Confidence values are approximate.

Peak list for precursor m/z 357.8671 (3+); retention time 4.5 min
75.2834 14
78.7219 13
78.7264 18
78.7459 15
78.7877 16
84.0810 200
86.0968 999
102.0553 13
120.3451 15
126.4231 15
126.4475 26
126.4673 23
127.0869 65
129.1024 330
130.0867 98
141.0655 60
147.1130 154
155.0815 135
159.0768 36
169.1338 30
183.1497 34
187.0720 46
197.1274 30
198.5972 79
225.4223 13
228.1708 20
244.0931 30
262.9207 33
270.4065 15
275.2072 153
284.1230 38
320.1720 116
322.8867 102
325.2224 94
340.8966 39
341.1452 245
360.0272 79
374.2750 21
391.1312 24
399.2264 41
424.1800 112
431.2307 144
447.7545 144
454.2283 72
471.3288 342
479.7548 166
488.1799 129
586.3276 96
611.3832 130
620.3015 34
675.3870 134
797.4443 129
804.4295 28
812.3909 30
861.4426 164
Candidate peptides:
#1 IPGEGM(+15.99)PVKK 99%
Modifications: oxidation on M6
Mass error: +0.1 ppm
Matched intensity: 82%
Source protein: Uncharacterized protein (SMACR_01899, A0A8S8ZZM3)
Location: 328-337
Neutral mass: 1070.579 Da
Ions assigned:
* 147.1130 = y1
* 275.2072 = y2
* 374.2750 = y3
* 471.3288 = y4
* 675.3870 = y6
* 804.4295 = y7
* 861.4426 = y8
* 431.2307 = y8++
* 479.7548 = y9++
* 320.1720 = y9+++
* 454.2283 = b5
* 129.1024 = y1-H2O
* 130.0867 = y1-NH3
* 611.3832 = y6-CH4SO
* 399.2264 = y8-CH4SO++
* 447.7545 = y9-CH4SO++
* 183.1497 = a2
* 127.0869 = int(PG-CO)
* 155.0815 = int(PG)
* 159.0768 = int(GE-CO)
* 169.1338 = int(PV-CO)
* 187.0720 = int(GE)
* 197.1274 = int(PV)
* 228.1708 = int(VK)
* 244.0931 = int(GEG)
* 284.1230 = int(PGE)
* 325.2224 = int(PVK)
* 341.1452 = int(PGEG)
* 391.1312 = int(GEGM(+15.99))
* 488.1799 = int(PGEGM(+15.99))
* 84.0810 = immonium K-NH3
* 86.0968 = immonium L/I
* 102.0553 = immonium E

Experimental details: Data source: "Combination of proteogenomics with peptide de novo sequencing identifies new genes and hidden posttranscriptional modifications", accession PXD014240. Source species: Sordaria macrospora. Protein cleavage by trypsin.